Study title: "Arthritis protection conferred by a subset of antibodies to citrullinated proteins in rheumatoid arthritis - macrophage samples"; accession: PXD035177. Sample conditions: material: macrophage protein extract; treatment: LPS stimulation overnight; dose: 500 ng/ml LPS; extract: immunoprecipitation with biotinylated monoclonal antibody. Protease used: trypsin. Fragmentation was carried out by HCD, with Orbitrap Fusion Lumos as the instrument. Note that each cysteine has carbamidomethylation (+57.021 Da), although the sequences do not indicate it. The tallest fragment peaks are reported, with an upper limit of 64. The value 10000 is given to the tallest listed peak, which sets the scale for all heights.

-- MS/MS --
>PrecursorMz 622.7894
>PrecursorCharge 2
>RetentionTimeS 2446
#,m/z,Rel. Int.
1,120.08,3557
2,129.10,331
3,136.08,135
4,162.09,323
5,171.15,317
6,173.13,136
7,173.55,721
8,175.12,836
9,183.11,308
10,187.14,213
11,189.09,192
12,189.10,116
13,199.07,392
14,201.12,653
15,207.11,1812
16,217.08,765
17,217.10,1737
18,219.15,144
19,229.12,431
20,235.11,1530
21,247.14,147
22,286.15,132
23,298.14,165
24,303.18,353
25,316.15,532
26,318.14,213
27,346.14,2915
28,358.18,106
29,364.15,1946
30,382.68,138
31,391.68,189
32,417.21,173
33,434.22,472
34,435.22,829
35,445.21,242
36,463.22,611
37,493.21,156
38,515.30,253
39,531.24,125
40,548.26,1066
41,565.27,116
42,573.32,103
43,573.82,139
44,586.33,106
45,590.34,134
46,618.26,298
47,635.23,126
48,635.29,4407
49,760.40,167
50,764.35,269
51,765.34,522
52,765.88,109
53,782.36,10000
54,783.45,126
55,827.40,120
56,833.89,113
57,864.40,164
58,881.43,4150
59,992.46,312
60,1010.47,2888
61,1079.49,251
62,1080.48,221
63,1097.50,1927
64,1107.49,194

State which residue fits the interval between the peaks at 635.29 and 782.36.
It works out to 147.07, which fits phenylalanine (F) (residue mass 147.07).

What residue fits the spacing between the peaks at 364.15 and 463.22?
Between the peaks lies a gap of 99.07, matching valine (V), for which the residue mass is 99.07.

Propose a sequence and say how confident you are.
FSEVFSNMQR, probability 99%

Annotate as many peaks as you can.
ion	m/z
y_1	175.12
y_2	303.18
y_3	434.22
y_4	548.26
y_5	635.29
y_6	782.36
y_6²⁺	391.68
y_7	881.43
y_8	1010.47
y_9	1097.50
b_2	235.11
b_3	364.15
b_4	463.22
y_2-NH3	286.15
y_4-NH3	531.24
y_5-NH3	618.26
y_6-H2O	764.35
y_6-NH3	765.34
y_6-H2O²⁺	382.68
y_7-NH3	864.40
y_8-H2O	992.46
y_9-H2O	1079.49
y_9-NH3	1080.48
b_2-H2O	217.10
b_3-H2O	346.14
b_4-H2O	445.21
a_2	207.11
a_4	435.22
SE-CO internal	189.09
SE-H2O internal	199.07
EV-CO internal	201.12
SE internal	217.08
VF-CO internal	219.15
EV internal	229.12
VF internal	247.14
SEV-H2O internal	298.14
SEV internal	316.15
F immonium	120.08

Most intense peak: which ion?
That peak, m/z 782.36, is y_6: the last 6 residues (FSNMQR), charge 1+.

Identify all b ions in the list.
b2, b3 and b4.

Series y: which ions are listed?
y1, y2, y3, y4, y5, y6, y7, y8 and y9.

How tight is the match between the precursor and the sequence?
Using the theoretical m/z of 622.7901, one obtains an error of -1.1 ppm.